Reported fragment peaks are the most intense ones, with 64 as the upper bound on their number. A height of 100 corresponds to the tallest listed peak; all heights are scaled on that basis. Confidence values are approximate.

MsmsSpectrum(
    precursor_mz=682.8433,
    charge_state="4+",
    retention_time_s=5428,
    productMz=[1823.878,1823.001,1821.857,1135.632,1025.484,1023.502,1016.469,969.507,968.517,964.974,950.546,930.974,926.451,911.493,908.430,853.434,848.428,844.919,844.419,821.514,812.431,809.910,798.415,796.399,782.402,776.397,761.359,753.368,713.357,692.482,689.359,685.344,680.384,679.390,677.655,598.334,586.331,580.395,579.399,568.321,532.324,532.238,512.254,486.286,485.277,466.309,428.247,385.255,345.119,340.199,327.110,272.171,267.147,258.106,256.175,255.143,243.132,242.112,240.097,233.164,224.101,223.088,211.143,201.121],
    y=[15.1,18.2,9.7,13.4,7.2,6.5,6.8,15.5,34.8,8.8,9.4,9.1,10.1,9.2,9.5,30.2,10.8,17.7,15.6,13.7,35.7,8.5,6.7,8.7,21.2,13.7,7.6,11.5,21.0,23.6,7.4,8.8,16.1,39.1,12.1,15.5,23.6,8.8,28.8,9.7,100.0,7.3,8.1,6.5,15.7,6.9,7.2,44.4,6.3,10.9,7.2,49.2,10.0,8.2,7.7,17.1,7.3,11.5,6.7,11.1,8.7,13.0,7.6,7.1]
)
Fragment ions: 201.12 -> internal-LS; 211.14 -> internal-LP; 224.10 -> internal-SPG-H2O; 240.10 -> internal-EQ-H2O; 242.11 -> internal-SPG; 243.13 -> internal-EL; 255.14 -> y2-NH3; 258.11 -> internal-EQ; 272.17 -> y2; 340.20 -> y5^2+; 345.12 -> internal-PGSC; 385.26 -> y3; 428.25 -> b4; 512.25 -> y9^2+; 532.32 -> y4; 679.39 -> y5; 685.34 -> b6; 753.37 -> b12^2+; 782.40 -> y6; 809.91 -> b13^2+; 844.42 -> b14-H2O^2+; 844.92 -> b14-NH3^2+; 853.43 -> b14^2+; 908.43 -> y8-H2O; 926.45 -> y8; 964.97 -> b17-H2O^2+; 1016.47 -> b18-H2O^2+; 1023.50 -> y9; 1025.48 -> b18^2+
Assignment: IGKEQELFFFHELSPGSCFFLPR (0.99)
Chemical formula: C130H186N30O33S | Calculated mass: 2727.3519 Da | Precursor mass error: -2.9 ppm | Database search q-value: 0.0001 | From protein: Threonine--tRNA ligase, mitochondrial (TARS2, Q9BW92) | Order not shown by the fragments: I1-E4, Q5-E6, L7-E12, G16-S17, P22-R23

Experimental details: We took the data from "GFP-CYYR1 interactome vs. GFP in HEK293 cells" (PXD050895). Organism(s): Homo sapiens. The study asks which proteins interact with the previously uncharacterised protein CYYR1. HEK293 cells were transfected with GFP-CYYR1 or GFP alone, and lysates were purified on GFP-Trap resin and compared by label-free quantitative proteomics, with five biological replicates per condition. Experimental condition: strain: HEK293; material: cell lysate; extract: GFP-Trap affinity pull-down. Enzyme used for proteolysis: trypsin. The peptide ions were fragmented by HCD; the mass spectrometer was Q Exactive HF-X.